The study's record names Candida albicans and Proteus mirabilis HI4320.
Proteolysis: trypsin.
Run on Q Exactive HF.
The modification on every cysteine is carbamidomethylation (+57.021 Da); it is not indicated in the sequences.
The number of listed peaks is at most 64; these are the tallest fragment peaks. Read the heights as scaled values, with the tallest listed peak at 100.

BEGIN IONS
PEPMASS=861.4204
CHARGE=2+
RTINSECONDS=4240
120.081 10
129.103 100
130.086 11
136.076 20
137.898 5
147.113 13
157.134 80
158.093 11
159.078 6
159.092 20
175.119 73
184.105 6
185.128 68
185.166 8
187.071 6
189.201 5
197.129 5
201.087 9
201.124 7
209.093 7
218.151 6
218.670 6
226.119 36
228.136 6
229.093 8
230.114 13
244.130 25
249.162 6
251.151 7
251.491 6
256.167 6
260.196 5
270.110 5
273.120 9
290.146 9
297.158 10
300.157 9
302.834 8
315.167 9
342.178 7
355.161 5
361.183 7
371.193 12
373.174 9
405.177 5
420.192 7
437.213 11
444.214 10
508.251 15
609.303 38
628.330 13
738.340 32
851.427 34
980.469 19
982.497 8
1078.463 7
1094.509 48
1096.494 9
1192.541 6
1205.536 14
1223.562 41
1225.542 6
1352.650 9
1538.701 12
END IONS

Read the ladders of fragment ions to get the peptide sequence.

Taking the precursor at m/z 861.4204 with its charge of 2+, we get a neutral mass of 1720.826 Da.

y ions read from the C-terminal end; the starting point is water plus a proton (19.018):
y1 175.119: +156.101 = R
y2 290.146: +115.027 = D
y3 437.213: +147.067 = F
y4 508.251: +71.038 = A
y5 609.303: +101.052 = T
y6 738.340: +129.037 = E
y7 851.427: +113.087 = L/I
y8 980.469: +129.042 = E
y9 1094.509: +114.040 = N
y10 1223.562: +129.053 = E
The last y ion falls 498.27 short of MH+, which corresponds to residues not identified by this step

b series | from N-terminus | start H+ (1.007):
b2 185.128: +184.121 = possibly A + L/I
b3 256.167: +71.039 = A
b4 371.193: +115.026 = D
b6 628.330: +257.137 = possibly E + K, or R + T

Joining the ladders at b 371.193 and y 1223.562: 128.09 = K

Putting the steps together: [184.121 Da]ADKENELETAFDR. This is not a full sequence. L is written for L/I.

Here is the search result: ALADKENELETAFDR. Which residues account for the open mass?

The gap of 184.121 is AL, calculated 184.121.
Its calculated mass is 1720.827 Da, and the precursor gives 1720.826.

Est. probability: 99%
Fragment ions:
175.119 y1
290.146 y2
437.213 y3
508.251 y4
609.303 y5
738.340 y6
851.427 y7
980.469 y8
1094.509 y9
1223.562 y10
185.128 b2
256.167 b3
371.193 b4
628.330 b6
158.093 y1-NH3
273.120 y2-NH3
420.192 y3-NH3
1205.536 y10-H2O
157.134 a2
159.078 int. AD-CO
187.071 int. AD
244.130 int. DK
300.157 int. LAD
315.167 int. ADK
355.161 int. DKE-H2O
373.174 int. DKE
120.081 Imm-F